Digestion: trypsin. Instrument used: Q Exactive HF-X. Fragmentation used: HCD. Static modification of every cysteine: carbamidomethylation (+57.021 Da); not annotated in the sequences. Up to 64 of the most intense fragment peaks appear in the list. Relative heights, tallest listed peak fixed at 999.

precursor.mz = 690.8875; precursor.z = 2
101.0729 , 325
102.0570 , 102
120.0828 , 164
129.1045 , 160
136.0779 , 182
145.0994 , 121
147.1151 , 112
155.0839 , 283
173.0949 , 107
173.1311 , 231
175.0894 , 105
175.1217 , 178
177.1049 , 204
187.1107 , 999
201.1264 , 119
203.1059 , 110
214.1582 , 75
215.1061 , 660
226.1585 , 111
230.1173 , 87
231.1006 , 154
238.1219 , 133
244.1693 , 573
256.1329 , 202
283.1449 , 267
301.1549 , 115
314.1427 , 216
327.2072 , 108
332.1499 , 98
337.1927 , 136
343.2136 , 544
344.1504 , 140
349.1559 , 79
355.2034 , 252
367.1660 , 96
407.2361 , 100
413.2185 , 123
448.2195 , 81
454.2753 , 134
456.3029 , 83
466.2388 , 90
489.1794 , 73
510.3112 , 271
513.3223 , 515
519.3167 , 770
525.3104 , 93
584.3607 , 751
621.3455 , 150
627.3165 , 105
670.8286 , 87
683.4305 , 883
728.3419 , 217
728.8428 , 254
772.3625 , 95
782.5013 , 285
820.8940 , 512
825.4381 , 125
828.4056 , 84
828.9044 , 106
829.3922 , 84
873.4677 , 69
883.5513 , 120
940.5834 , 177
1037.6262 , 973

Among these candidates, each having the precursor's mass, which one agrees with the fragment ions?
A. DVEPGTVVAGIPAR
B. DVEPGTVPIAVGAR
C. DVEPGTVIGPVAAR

(A)

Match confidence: 99%
Peak assignments:
102.0570	Imm-E
155.0839	PG internal
173.1311	TV-CO internal
175.1217	y1
187.1107	a2
201.1264	TV internal
215.1061	b2
238.1219	PGT-H2O internal
256.1329	PGT internal
327.2072	VVAG internal
343.2136	y3
344.1504	b3
355.2034	PGTV internal
454.2753	PGTVV internal
456.3029	y4
510.3112	y11-H2O²⁺
513.3223	y5
519.3167	y11²⁺
525.3104	PGTVVA internal
584.3607	y6
683.4305	y7
782.5013	y8
883.5513	y9
1037.6262	y11